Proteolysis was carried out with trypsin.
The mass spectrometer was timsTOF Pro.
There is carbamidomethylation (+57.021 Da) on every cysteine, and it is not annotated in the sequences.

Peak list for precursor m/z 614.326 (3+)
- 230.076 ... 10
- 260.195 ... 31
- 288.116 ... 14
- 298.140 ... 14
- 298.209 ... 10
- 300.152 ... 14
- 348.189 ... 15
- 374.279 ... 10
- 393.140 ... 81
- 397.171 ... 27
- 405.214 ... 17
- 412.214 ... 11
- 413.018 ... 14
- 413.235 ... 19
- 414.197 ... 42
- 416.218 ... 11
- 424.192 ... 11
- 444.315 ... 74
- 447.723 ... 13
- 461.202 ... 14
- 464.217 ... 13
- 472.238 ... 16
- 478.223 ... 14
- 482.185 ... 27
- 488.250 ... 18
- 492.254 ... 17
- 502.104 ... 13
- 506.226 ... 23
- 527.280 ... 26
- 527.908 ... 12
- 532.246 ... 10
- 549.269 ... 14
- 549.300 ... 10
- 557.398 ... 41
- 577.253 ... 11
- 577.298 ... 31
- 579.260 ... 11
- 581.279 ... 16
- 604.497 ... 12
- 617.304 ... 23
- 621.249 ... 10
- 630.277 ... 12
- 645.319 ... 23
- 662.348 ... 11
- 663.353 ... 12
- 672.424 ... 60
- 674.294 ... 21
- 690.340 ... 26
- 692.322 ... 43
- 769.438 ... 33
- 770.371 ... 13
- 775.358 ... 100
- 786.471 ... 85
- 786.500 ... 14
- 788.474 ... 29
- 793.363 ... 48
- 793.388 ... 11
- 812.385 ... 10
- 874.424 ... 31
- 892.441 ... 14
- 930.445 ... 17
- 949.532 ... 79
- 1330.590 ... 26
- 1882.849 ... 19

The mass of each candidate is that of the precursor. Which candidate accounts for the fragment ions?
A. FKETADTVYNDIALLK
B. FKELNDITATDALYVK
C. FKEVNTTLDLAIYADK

Answer: A, FKETADTVYNDIALLK. Ion matches (b and y): 11 for A, 2 for B and 1 for C.

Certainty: high, 99%
Peak identities: b7-H2O 775.358, y7 786.471, internal YND 393.140, y8 949.532, y4 444.315, y6 672.424, b7 793.363, b6 692.322, internal NDIA 414.197, y5 557.398, y7-NH3 769.438, y2 260.195, b5 577.298, b8-H2O 874.424, internal YNDI 506.226, internal DIAL 413.235, b4-H2O 488.250, b3 405.214, b8 892.441, internal DIA 300.152, internal TAD 288.116, internal ND 230.076, internal IAL 298.209, a5 549.300